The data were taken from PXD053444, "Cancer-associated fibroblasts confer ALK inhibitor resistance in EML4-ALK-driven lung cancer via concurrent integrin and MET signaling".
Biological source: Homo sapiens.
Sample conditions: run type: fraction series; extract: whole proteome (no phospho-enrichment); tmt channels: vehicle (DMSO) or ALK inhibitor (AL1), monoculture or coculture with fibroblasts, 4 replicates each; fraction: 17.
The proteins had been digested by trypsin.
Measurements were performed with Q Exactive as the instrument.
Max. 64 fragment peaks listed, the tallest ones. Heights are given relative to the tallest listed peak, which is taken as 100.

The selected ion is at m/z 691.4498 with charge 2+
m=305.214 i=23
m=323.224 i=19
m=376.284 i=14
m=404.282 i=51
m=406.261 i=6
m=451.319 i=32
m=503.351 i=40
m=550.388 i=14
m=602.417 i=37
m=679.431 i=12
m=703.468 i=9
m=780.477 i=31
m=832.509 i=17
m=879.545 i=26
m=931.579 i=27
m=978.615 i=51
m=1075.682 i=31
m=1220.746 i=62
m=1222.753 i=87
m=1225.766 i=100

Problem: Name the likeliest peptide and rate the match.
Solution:
  (tmtpro)-VVVTEVK(tmtpro), probability 0.99

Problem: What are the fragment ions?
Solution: 305.214 is cleaved tag, 376.284 is a1, 404.282 is b1, 451.319 is y1, 503.351 is b2, 550.388 is y2, 602.417 is b3, 679.431 is y3, 703.468 is b4, 780.477 is y4, 832.509 is b5, 879.545 is y5, 931.579 is b6, 978.615 is y6

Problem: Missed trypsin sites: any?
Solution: The peptide contains none.

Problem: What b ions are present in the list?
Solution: b1, b2, b3, b4, b5 and b6.